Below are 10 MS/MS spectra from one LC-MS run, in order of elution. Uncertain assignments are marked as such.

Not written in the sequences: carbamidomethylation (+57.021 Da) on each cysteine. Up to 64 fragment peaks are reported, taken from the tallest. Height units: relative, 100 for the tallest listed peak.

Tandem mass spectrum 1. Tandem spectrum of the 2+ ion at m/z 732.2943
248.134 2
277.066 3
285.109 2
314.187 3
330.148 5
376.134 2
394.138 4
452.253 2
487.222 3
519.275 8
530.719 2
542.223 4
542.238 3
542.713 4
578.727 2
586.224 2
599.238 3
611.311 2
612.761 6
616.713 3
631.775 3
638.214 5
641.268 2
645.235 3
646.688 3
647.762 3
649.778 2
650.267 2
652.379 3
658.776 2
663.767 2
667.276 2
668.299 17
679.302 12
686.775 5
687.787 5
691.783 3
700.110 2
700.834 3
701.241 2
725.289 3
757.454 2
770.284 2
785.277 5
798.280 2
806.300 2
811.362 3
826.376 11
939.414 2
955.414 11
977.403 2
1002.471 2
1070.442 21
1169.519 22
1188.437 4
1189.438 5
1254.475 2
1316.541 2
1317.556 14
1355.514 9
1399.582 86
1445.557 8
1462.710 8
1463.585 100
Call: M(ox)M(ox)VDEFCKDEK, probability 0.99
Precursor neutral mass: 1462.574 Da
Residues the ladder does not order: K8-D9, E10-K11
Labelled peaks: 277.066: b2-H2O, 330.148: b3-CH4SO, 376.134: b3-H2O, 519.275: y4, 638.214: b5, 649.778: y10-H2O^2, 650.267: y10-NH3^2, 658.776: y10^2, 679.302: y5, 785.277: b6, 826.376: y6, 955.414: y7, 1070.442: y8, 1169.519: y9, 1188.437: b9, 1189.438: b9 iso1, 1316.541: y10, 1463.585: prec

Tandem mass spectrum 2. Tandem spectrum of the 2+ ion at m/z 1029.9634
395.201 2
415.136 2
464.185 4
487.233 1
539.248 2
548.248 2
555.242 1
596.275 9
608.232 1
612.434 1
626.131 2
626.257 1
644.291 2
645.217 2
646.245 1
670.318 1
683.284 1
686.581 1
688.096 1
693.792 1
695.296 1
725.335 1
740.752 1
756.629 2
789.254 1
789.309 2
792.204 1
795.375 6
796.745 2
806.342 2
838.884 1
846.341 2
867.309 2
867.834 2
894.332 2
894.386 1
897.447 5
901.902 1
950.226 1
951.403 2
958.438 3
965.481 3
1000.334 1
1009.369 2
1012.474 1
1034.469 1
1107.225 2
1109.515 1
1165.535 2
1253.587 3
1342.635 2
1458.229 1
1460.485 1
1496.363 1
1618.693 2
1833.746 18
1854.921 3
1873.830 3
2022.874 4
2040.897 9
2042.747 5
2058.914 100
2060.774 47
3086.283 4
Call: GQAQGSNYGSGSGLAQGSGYGR, probability 0.90
Precursor neutral mass: 2057.912 Da
Residues the ladder does not order: G1-Q2, Q4-Y8, G9-S10, G11-S12, G13-L14, A15-Q16, S18-G19, Y20-R22
Labelled peaks: 395.201: y3, 539.248: y5, 596.275: y6, 626.257: b7-NH3, 789.309: b8-NH3, 795.375: y8, 806.342: b8, 846.341: b9-NH3, 901.902: y19^2, 965.481: y10, 1109.515: y12, 1253.587: y14, 1873.830: y20, 2058.914: prec

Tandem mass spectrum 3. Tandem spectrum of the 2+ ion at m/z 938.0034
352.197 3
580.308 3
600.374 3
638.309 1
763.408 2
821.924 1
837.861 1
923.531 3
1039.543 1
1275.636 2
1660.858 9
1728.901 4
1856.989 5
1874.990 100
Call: TLHLDGSIDSVHPIKDK, probability 0.90
Precursor neutral mass: 1873.992 Da
Residues the ladder does not order: T1-L2, L4-D5, G6-D9, S10-H12, P13-D16
Labelled peaks: 352.197: b3, 580.308: b5, 600.374: y5, 638.309: b12^2, 821.924: y15-H2O^2, 923.531: y8, 1275.636: b12, 1660.858: y15, 1728.901: b16, 1874.990: prec

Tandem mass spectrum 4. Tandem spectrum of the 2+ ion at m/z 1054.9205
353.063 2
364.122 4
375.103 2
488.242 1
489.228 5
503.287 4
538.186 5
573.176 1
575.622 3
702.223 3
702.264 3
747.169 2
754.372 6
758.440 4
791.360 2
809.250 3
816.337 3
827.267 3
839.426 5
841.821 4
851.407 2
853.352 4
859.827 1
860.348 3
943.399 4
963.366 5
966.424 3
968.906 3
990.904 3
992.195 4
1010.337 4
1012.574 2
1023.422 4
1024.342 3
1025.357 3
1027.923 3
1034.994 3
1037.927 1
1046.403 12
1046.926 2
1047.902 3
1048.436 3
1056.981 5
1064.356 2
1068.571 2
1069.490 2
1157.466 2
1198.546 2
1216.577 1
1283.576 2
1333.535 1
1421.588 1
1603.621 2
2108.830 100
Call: ENFM(ox)CESQTIDYSDPEK, probability 0.90
Precursor neutral mass: 2107.826 Da
Residues the ladder does not order: E1-F3, C5-E6, S7-T9, D11-S13, D14-K17
Labelled peaks: 488.242: y4, 538.186: b4, 809.250: b6-H2O, 827.267: b6, 853.352: y7, 859.827: y14^2, 966.424: y8, 1024.342: b8-H2O, 1046.403: prec-NH3^2, 1603.621: b13-H2O, 2108.830: prec

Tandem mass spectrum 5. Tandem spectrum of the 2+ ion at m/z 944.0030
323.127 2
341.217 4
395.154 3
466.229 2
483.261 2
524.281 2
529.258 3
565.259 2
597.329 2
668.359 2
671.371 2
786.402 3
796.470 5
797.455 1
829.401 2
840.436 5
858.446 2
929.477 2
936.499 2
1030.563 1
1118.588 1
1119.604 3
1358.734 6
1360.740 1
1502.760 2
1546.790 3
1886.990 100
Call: GDVSAVQLSAYTRPTPPK, probability 0.60
Precursor neutral mass: 1885.991 Da
Labelled peaks: 341.217: y3, 529.258: b6, 796.470: y7, 1030.563: y9, 1358.734: y12, 1546.790: b15, 1886.990: prec

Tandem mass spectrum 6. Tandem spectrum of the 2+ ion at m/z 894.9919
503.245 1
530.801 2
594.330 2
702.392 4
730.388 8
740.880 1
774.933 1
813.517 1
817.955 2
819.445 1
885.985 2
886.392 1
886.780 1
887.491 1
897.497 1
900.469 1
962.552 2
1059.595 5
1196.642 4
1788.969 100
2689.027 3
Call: GPPDLIHPPSARPPLPQ, probability 0.90
Precursor neutral mass: 1787.969 Da
Residues the ladder does not order: G1-P2, P3-H7, P8-Q17
Labelled peaks: 702.392: a7, 730.388: b7, 817.955: y15^2, 885.985: prec-H2O^2, 1059.595: y10, 1788.969: prec

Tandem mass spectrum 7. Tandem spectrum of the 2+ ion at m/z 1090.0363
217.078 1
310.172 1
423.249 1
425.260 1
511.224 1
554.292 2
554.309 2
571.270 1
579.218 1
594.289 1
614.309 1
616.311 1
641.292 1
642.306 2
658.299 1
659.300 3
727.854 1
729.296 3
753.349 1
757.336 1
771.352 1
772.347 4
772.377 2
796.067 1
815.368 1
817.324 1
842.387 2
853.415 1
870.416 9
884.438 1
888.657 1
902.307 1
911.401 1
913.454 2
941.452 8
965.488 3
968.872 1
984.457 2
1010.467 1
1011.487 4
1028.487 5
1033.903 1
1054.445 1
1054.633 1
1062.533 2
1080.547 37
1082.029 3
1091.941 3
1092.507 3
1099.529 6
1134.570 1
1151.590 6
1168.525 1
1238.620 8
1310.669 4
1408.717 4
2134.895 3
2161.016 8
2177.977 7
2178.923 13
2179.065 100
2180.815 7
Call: IVGGDEAEVASAPWQVM(ox)LYK, probability 0.90
Precursor neutral mass: 2178.058 Da
Residues the ladder does not order: I1-E6, P13-L18, Y19-K20
Labelled peaks: 310.172: y2, 571.270: b6, 614.309: a7, 642.306: b7, 658.299: PWQVM(ox) internal, 753.349: b8-H2O, 771.352: b8, 870.416: b9, 913.454: a10, 941.452: b10, 1010.467: b11-H2O, 1028.487: b11, 1080.547: y8, 1099.529: b12, 1134.570: y9-NH3, 1151.590: y9, 1238.620: y10, 1408.717: y12, 2179.065: prec

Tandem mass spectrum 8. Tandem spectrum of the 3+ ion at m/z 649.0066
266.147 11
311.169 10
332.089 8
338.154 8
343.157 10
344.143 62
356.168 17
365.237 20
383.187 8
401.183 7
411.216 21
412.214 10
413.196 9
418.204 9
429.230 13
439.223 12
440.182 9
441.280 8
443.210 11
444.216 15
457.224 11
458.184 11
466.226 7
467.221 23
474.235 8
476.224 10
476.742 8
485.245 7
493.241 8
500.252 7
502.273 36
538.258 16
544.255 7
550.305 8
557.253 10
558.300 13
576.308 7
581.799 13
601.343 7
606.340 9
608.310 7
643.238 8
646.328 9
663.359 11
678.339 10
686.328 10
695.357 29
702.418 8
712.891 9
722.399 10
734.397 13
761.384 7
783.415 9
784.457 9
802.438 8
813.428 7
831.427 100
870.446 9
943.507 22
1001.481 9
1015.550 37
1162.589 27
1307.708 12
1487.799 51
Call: IDDLVGGLM(ox)ALSELHAFK, probability 0.90
Precursor neutral mass: 1943.998 Da
Residues the ladder does not order: I1-D3, G6-L8, S12-L14, H15-K18
Labelled peaks: 344.143: b3, 356.168: HAF internal, 429.230: a4, 439.223: b4-H2O, 443.210: DDLV internal, 457.224: b4, 467.221: SELH internal, 485.245: y4-NH3, 502.273: y4, 581.799: y10^2, 663.359: y13-CH4SO^2, 695.357: y13^2, 783.415: b8, 813.428: y7-H2O, 831.427: y7, 1001.481: b10, 1015.550: y9, 1162.589: y10

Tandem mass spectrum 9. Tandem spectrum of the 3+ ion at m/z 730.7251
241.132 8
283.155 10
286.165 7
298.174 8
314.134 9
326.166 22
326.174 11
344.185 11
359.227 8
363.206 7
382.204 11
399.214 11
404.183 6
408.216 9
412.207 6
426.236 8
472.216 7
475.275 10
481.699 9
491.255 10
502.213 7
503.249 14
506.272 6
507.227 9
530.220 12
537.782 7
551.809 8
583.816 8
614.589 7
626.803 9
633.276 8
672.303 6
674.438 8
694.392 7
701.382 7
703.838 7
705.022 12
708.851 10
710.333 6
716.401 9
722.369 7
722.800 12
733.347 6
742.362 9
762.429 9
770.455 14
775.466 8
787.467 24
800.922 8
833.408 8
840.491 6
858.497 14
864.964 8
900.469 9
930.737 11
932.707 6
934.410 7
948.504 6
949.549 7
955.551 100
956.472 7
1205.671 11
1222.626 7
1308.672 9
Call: GSVLSEDVSLTFPANVVLGSAK, probability 0.60
Precursor neutral mass: 2189.153 Da
Labelled peaks: 426.236: b5-H2O, 551.809: y11^2, 770.455: y8-NH3, 787.467: y8, 800.922: y16-NH3^2, 840.491: y9-H2O, 858.497: y9, 864.964: y17-H2O^2, 955.551: y10

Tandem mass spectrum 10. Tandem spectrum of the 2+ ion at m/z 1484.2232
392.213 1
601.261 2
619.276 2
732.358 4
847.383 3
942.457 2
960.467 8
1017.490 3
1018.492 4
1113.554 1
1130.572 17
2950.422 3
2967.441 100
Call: DATMSILDIGIPTGFSVDSGDLQELSTGK, probability 0.90
Precursor neutral mass: 2966.432 Da
Residues the ladder does not order: D1-I6, P12-L25, S26-K29
Labelled peaks: 392.213: y4, 601.261: b6-H2O, 619.276: b6, 732.358: b7, 847.383: b8, 942.457: b9-H2O, 960.467: b9, 1017.490: b10, 1130.572: b11, 2967.441: prec

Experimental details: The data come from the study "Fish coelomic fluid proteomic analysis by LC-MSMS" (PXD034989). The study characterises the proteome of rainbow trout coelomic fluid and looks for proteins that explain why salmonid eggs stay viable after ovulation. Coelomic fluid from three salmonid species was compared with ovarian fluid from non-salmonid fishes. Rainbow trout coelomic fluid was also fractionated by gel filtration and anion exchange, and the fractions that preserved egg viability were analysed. Proteins were subjected to digestion with trypsin. Acquisition instrument: timsTOF Pro.